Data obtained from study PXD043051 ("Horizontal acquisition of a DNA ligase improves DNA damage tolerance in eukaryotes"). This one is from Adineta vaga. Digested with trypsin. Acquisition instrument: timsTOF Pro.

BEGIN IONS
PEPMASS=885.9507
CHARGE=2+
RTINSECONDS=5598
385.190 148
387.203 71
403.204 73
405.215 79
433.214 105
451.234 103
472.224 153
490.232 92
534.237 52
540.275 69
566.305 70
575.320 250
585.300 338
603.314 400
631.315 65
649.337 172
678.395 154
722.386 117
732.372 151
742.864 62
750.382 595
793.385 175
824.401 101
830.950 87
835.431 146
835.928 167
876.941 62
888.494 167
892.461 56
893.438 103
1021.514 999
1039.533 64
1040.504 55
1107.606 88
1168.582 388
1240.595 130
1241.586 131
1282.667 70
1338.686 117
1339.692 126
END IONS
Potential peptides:
  TPSFGLFPMDLYLNR - strong, 90%
PTMs: none; Monoisotopic mass: 1769.8811 Da; Error: +3.3 ppm; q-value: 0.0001; Precursor neutral mass: 1769.887 Da
Peaks accounted for:
* 1021.514 = y8
* 750.382 = b7
* 603.314 = b6
* 1168.582 = y9
* 585.300 = b6-H2O
* 575.320 = a6
* 649.337 = PSFGLF internal
* 835.928 = y14^2+ isotope
* 678.395 = y5
* 472.224 = b5-H2O
* 732.372 = b7-H2O
* 835.431 = y14^2+
* 1339.692 = y11 isotope
* 722.386 = a7
* 1338.686 = y11
* 490.232 = b5
* 405.215 = SFGL internal
* 876.941 = prec-H2O^2+